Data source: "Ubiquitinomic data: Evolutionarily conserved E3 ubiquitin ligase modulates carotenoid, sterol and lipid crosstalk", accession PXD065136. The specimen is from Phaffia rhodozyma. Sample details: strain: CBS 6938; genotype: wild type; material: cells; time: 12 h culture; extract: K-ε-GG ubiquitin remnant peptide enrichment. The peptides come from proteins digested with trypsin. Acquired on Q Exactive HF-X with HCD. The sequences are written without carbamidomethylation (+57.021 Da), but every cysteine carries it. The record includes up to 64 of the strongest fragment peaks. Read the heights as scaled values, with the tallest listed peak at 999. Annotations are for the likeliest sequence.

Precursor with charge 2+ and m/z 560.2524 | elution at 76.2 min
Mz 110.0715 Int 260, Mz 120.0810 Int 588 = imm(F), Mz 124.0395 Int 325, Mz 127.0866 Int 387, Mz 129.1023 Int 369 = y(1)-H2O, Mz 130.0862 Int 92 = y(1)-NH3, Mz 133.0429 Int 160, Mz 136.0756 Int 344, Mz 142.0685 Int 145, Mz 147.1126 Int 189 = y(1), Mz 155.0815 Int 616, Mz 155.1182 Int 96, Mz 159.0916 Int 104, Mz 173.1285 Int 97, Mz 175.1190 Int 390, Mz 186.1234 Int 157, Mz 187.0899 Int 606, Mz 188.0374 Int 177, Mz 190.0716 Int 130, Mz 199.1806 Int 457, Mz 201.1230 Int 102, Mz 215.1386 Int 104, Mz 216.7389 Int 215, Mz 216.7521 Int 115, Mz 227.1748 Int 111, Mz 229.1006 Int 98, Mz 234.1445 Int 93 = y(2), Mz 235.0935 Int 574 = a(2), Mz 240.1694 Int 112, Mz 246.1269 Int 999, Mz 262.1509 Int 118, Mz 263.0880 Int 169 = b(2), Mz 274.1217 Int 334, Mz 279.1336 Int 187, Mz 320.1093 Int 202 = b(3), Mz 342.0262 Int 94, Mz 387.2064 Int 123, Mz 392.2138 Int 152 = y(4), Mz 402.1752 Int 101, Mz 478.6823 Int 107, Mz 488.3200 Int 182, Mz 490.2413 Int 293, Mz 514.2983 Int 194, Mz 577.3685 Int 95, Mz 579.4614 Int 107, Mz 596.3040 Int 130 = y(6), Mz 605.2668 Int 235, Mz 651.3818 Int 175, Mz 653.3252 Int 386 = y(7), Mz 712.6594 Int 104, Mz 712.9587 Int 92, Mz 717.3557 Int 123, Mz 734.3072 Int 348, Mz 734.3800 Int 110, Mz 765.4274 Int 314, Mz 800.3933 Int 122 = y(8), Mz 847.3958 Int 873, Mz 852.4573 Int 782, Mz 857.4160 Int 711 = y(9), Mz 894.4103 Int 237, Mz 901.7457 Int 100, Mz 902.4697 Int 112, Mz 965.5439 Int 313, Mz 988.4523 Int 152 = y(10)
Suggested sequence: MMGFGGFGTSK (confidence 0.99)
Formula: C49H74N12O14S2 | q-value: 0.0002 | Measured neutral mass: 1118.490 Da | Residues the ladder does not order: G6-F7, G8-T9
Likely also present: GPLSNYILSR (2+), giving 155.0815 is b(2), 175.1190 is y(1), 262.1509 is y(2), 488.3200 is y(4), 651.3818 is y(5), 765.4274 is y(6), 852.4573 is y(7), 965.5439 is y(8)